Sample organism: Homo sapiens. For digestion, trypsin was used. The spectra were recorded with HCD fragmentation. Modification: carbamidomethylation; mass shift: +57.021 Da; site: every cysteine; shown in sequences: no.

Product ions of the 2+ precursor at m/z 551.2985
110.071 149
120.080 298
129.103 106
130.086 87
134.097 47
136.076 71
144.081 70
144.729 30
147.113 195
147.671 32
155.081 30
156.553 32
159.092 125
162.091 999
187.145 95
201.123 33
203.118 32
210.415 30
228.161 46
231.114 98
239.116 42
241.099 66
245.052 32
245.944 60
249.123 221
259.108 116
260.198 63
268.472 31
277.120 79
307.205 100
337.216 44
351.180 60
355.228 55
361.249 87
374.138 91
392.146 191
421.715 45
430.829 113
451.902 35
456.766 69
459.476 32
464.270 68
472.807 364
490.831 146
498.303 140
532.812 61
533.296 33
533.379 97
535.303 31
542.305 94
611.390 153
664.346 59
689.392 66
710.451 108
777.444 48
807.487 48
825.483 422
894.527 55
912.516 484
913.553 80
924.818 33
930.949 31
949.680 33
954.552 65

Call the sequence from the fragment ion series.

The precursor's neutral mass is 1100.582 Da, given m/z 551.2985 and charge 2+.

y series (read from the C-terminus; start 19.018, water plus a proton):
y1 147.113: +128.095 = K
y2 260.198: +113.085 = L/I
y3 361.249: +101.051 = T
y4 498.303: +137.054 = H
y5 611.390: +113.087 = L/I
y6 710.451: +99.061 = V
y7 825.483: +115.032 = D
y8 912.516: +87.033 = S
The last y ion falls 189.07 short of MH+, which corresponds to F with the terminal +42.01

Start at 1.007 (a proton) and follow the b series from the N-terminus:
b2 277.120: +276.113 = a gap (could be E + F, in either order)
b3 392.146: +115.026 = D

The matching peptide is (+42.01)-FSDVLHTIK; 1100.587 Da is its calculated mass. These steps cannot tell L from I.

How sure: 0.99
Interpreted peaks: 147.113 [y1] | 260.198 [y2] | 361.249 [y3] | 498.303 [y4] | 611.390 [y5] | 710.451 [y6] | 825.483 [y7] | 912.516 [y8] | 456.766 [y8++] | 277.120 [b2] | 392.146 [b3] | 129.103 [y1-H2O] | 130.086 [y1-NH3] | 807.487 [y7-H2O] | 259.108 [b2-H2O] | 374.138 [b3-H2O] | 162.091 [a1] | 249.123 [a2] | 542.305 [prec-H2O++] | 239.116 [HT internal] | 110.071 [imm. H] | 120.080 [imm. F]